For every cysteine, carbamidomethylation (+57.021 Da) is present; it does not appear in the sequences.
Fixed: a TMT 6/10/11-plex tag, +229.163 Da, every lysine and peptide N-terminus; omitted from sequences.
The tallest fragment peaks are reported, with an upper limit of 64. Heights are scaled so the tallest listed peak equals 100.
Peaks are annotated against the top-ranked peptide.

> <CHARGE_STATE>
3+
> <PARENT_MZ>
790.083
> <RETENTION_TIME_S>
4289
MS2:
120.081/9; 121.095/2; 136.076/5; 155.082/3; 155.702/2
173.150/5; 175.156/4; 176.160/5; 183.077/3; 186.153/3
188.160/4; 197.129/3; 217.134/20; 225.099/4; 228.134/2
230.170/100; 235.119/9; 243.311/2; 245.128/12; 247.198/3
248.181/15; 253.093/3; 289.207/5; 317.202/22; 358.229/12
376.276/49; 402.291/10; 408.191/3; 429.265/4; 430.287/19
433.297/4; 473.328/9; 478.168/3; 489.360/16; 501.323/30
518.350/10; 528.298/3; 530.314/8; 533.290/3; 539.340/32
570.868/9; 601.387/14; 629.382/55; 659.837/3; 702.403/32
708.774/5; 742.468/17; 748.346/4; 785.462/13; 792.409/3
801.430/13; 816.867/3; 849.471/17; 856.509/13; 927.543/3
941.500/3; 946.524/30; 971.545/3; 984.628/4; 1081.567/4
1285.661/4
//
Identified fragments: 376.28 y1, 539.34 y2, 702.40 y3, 849.47 y4, 946.52 y5, 317.20 b1, 430.29 b2, 501.32 b3, 629.38 b4, 742.47 b5, 856.51 b6, 927.54 b7, 1285.66 b10, 289.21 a1, 402.29 a2, 473.33 a3, 601.39 a4, 217.13 int(PF-CO), 225.10 int(DH-CO), 228.13 int(LN), 235.12 int(HP), 245.13 int(PF), 253.09 int(DH), 408.19 int(PFY), 120.08 imm(F), 136.08 imm(Y), 230.17 cleaved tag
Candidate: SIAQLNAENDHPFYYK
Reliability: near certain
Alternatives: -
Elemental formula: C103[13C]8H164N24[15N]2O31
Protein match: Kininogen-1 (Kng1, O08677)
Taxon: Mus musculus
Specificity: one end was not made by the enzyme

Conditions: organism=Mus musculus. Recorded for this sample: material: liver. The proteins were cleaved with trypsin. Acquisition instrument: Q Exactive HF.